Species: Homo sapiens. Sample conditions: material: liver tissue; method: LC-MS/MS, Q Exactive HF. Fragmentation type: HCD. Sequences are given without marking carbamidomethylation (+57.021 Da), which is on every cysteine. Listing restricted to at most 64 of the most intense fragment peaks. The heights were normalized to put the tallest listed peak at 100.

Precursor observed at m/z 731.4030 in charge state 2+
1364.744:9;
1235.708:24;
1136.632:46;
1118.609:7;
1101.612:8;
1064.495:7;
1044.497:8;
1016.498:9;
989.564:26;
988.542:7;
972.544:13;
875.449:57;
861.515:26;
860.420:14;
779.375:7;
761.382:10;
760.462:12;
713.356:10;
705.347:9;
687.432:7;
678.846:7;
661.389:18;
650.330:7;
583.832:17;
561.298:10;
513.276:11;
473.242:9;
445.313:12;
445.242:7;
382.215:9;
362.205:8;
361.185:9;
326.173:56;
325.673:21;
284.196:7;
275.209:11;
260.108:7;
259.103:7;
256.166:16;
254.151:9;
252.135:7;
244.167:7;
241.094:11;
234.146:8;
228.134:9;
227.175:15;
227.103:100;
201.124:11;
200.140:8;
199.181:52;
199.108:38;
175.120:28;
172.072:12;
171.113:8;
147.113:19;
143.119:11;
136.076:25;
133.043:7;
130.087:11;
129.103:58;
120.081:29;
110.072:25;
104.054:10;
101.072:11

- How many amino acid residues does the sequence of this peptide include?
  13 residues in total.

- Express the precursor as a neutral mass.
  A neutral mass of 1460.791 Da follows from (m/z − 1.00728) × 2.

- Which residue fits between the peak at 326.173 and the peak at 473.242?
  The separation is 147.069, consistent with phenylalanine (F) at residue mass 147.068.

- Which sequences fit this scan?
  * PEVFQTVSEGLKK | 99%

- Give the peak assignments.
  {"y1": 147.113, "y2": 275.209, "y4": 445.313, "y6": 661.389, "y7": 760.462, "y8": 861.515, "y9": 989.564, "y10": 1136.632, "y11": 1235.708, "y12": 1364.744, "b2": 227.103, "b3": 326.173, "b4": 473.242, "y1-H2O": 129.103, "y1-NH3": 130.087, "y9-NH3": 972.544, "a2": 199.108, "a4": 445.242, "GL-CO internal": 143.119, "GL internal": 171.113, "TV internal": 201.124, "imm. Q": 101.072, "imm. F": 120.081}

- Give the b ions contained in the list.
  b2, b3 and b4.